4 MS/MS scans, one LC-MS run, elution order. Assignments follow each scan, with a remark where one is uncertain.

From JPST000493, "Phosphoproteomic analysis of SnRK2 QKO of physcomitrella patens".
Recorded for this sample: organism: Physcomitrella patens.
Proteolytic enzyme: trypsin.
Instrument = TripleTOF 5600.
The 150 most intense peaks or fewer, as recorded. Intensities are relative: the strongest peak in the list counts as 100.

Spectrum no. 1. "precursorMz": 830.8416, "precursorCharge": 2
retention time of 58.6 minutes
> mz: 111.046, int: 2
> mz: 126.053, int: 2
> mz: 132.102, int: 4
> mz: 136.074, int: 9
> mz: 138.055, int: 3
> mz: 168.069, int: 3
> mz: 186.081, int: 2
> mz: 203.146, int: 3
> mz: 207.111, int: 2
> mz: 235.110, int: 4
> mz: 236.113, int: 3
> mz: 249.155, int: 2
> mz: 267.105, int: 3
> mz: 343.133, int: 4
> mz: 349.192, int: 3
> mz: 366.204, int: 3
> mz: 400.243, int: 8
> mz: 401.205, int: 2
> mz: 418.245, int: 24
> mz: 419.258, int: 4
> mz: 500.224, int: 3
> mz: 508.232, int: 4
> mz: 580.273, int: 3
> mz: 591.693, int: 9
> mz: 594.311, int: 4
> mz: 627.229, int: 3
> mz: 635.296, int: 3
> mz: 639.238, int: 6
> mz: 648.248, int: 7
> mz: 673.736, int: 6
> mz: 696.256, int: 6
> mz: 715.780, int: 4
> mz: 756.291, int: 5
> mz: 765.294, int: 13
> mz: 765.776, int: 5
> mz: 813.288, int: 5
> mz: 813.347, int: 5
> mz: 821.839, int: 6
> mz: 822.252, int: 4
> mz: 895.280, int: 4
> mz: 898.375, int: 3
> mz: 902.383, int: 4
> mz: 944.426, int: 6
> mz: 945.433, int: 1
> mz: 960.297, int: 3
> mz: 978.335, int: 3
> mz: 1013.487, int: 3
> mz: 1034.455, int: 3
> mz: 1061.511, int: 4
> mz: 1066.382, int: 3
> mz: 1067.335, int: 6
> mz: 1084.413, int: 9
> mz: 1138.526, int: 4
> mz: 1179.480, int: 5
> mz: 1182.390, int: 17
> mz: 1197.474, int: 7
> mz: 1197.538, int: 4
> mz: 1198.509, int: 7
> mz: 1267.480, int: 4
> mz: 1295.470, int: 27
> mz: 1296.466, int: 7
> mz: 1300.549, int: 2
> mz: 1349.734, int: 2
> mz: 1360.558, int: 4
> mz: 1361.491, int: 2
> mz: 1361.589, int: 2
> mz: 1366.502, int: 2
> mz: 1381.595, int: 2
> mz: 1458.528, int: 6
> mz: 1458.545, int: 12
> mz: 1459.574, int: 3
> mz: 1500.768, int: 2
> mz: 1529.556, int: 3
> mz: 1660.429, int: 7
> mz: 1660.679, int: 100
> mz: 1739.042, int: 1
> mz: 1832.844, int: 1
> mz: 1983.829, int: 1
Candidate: SDSAS[+79.9663]HETTADLYAL (likely) or SDSASHET[+79.9663]TADLYAL (unlikely) or S[+79.9663]DSASHETTADLYAL (unlikely) or SDS[+79.9663]ASHETTADLYAL (unlikely)
Same sequence; the site is what is uncertain.
Assigned peaks for the leading candidate: 132.102: y1; 136.074: imm. Y; 366.204: y3; 401.205: int. TADL; 591.693: b11^2; 594.311: y5; 639.238: b12-18^2; 648.248: b12^2; 696.256: b7-98; 756.291: b14-18^2; 765.294: b14^2; 821.839: p-18^2; 895.280: b8; 978.335: b9-18; 1084.413: b11-98; 1182.390: b11; 1267.480: a12; 1295.470: b12; 1296.466: b12 13C; 1300.549: y11; 1360.558: b13-98; 1458.545: b13; 1529.556: b14; 1660.679: p

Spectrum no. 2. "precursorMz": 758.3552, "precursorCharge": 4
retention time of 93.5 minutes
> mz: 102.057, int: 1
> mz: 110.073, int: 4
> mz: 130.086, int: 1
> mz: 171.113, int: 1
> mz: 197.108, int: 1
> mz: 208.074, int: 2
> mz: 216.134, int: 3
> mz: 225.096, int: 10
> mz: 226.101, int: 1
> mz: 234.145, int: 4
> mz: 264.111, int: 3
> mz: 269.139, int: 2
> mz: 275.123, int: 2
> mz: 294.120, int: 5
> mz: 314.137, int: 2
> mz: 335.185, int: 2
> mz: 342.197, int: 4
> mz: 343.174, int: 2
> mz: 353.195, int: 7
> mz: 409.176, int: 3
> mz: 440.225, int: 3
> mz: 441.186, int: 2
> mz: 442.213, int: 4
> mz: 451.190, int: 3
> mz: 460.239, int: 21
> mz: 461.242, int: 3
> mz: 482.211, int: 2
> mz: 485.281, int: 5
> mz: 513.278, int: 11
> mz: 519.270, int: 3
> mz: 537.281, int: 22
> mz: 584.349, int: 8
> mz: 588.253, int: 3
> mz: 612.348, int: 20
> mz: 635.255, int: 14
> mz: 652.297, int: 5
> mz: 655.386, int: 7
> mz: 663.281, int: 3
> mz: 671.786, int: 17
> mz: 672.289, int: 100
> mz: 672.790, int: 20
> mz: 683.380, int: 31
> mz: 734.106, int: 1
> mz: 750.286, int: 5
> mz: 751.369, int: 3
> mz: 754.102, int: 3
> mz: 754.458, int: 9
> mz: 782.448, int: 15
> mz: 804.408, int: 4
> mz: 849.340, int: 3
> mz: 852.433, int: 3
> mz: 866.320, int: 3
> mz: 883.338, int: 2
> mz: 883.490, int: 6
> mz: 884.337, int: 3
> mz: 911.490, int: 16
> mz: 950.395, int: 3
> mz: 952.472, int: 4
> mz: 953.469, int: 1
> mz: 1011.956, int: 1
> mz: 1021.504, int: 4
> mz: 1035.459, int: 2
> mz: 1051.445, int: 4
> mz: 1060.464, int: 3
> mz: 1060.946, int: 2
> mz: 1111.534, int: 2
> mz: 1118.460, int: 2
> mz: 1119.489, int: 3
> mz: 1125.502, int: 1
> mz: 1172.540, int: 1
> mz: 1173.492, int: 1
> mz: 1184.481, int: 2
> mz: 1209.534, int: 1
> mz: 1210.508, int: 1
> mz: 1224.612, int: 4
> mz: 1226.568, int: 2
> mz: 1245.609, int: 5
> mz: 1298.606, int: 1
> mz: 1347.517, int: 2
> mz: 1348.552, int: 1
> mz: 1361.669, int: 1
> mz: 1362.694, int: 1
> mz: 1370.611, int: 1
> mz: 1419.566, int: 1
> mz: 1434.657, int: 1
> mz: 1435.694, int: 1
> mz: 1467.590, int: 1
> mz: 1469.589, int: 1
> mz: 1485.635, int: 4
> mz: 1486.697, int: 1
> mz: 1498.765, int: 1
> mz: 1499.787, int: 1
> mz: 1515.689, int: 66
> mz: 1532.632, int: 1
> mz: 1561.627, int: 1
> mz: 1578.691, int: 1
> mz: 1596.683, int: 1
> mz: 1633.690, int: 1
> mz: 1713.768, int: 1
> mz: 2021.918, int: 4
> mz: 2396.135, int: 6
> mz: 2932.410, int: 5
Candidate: RGEGLVAVEPTDHHHADGTTTVDPS[+79.9663]HSK (likely) or RGEGLVAVEPTDHHHADGTTTVDPSHS[+79.9663]K (unlikely)
Same sequence; the site is what is uncertain.
Assigned peaks for the leading candidate: 110.073: imm. H; 130.086: y1-17; 216.134: y2-18; 234.145: y2; 269.139: y5-98^2; 314.137: int. PTD; 342.197: b7^2; 343.174: b3; 353.195: y3-18; 440.225: y4-98; 451.190: int. PTDH; 485.281: a5; 513.278: b5; 537.281: y5-98; 584.349: a6; 588.253: int. PTDHH; 612.348: b6; 635.255: y5; 652.297: y6-98; 655.386: a7; 683.380: b7; 750.286: y6; 751.369: y7-98; 754.102: p-17^4; 754.458: a8; 782.448: b8; 849.340: y7; 852.433: y8-98; 911.490: b9; 950.395: y8; 1051.445: y9; 1060.464: y19^2; 1111.534: y11-98; 1125.502: y21-98^2; 1209.534: y11; 1224.612: b12; 1226.568: y12-98; 1361.669: b13; 1434.657: y14-98; 1498.765: b14; 1515.689: p^2; 1532.632: y14; 2021.918: y19-98; 2396.135: b23

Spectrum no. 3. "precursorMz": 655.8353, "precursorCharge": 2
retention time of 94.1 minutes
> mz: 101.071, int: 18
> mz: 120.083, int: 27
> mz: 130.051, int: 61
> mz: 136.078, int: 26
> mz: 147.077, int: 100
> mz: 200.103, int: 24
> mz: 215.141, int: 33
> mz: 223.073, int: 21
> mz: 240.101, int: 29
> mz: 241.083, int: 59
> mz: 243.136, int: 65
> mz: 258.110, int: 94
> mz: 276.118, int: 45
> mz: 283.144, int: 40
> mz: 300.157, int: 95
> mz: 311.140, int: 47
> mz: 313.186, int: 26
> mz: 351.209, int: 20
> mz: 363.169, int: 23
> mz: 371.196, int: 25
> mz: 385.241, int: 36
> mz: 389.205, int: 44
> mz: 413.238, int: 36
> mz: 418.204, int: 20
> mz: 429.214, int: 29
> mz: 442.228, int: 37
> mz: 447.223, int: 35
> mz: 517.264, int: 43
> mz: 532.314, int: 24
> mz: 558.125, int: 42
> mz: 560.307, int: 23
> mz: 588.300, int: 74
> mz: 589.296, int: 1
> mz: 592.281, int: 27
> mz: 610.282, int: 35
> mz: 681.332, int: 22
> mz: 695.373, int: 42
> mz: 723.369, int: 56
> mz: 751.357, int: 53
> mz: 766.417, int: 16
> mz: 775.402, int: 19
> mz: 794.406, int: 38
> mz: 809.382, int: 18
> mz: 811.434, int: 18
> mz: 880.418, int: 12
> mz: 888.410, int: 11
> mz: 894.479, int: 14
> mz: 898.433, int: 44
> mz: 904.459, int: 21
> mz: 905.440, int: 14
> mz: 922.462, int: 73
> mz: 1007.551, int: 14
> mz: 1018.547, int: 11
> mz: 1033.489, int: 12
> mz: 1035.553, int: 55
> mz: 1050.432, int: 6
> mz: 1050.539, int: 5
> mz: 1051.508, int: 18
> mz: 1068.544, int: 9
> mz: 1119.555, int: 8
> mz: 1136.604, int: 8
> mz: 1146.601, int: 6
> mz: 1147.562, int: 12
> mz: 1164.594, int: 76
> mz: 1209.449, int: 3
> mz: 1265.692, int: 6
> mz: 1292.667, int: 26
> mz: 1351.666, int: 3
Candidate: IEGIFYAQLEQ (confident)
Modified residues: none | Calculated mass: 1309.6554 Da | Mass error: +0.5 ppm | Order not shown by the fragments: I1-E2
Assigned peaks: 101.071: imm. Q; 120.083: imm. F; 130.051: y1-17; 136.078: imm. Y; 147.077: y1; 200.103: int. AQ; 215.141: a2; 243.136: b2; 258.110: y2-18; 276.118: y2; 283.144: int. FY-28; 300.157: b3; 311.140: int. FY; 313.186: int. AQL; 363.169: int. YAQ; 371.196: y3-18; 389.205: y3; 413.238: b4; 442.228: int. AQLE; 447.223: int. EGIF; 517.264: y4; 532.314: a5; 560.307: b5; 588.300: y5; 695.373: a6; 723.369: b6; 751.357: y6; 766.417: a7; 794.406: b7; 880.418: y7-18; 898.433: y7; 904.459: b8-18; 905.440: b8-17; 922.462: b8; 1007.551: a9; 1035.553: b9; 1050.539: y9-18; 1051.508: y9-17; 1068.544: y9; 1136.604: a10; 1146.601: b10-18; 1147.562: b10-17; 1164.594: b10

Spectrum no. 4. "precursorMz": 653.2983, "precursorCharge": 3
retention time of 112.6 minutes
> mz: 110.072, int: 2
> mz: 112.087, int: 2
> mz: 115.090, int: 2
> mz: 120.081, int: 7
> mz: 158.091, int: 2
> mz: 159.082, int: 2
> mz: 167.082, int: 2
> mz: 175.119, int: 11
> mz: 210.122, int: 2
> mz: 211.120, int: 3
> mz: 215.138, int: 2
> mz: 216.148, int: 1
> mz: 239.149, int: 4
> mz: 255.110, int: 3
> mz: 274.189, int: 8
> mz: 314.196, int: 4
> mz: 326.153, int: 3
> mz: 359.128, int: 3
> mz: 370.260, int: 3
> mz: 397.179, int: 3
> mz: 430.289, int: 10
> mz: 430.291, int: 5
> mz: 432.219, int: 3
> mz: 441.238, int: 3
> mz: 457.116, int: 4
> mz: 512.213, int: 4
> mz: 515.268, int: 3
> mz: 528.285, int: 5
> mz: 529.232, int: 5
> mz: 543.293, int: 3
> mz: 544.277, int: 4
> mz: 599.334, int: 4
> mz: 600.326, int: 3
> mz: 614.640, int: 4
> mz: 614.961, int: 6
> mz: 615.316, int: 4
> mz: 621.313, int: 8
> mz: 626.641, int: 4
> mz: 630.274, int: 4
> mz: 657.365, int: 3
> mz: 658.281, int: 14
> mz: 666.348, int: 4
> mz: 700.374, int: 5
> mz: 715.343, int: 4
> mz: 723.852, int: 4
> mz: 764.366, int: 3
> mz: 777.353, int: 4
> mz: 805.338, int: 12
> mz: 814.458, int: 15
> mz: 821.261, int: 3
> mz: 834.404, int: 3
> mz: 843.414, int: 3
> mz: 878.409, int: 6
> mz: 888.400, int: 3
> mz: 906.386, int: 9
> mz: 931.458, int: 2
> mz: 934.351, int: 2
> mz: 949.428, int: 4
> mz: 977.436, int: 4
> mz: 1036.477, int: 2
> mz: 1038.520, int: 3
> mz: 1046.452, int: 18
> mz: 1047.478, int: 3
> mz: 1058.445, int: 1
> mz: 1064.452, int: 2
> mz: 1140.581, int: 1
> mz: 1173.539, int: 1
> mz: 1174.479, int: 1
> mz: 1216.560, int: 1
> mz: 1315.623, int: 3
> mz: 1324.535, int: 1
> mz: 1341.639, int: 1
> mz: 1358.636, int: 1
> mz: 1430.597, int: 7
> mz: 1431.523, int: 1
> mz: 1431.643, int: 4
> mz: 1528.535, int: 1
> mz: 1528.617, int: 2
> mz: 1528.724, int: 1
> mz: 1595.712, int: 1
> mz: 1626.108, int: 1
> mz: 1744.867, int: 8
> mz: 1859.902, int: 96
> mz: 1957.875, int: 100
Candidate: DAARDEFTAS[+79.9663]PTADVRR (confident)
Modified residues: phosphorylation on S10 | Calculated mass: 1956.8691 Da | Mass error: +2.0 ppm | Order not shown by the fragments: D1-D5, P11-D14, V15-R16
Assigned peaks: 112.087: imm. R-17; 120.081: imm. F; 158.091: y1-17; 175.119: y1; 314.196: y2-17; 397.179: b4-17; 430.289: y3; 512.213: b5-17; 528.285: y4-17; 529.232: b5; 599.334: y5-17; 658.281: b6; 666.348: y12-98^2; 700.374: y6-17; 715.343: y12^2; 723.852: y13-98^2; 777.353: a7; 805.338: b7; 814.458: y7; 843.414: b16-98^2; 888.400: b8-18; 906.386: b8; 977.436: b9; 1046.452: b10-98; 1324.535: b12-18; 1430.597: b14-98; 1528.617: b14; 1744.867: y16-98; 1957.875: p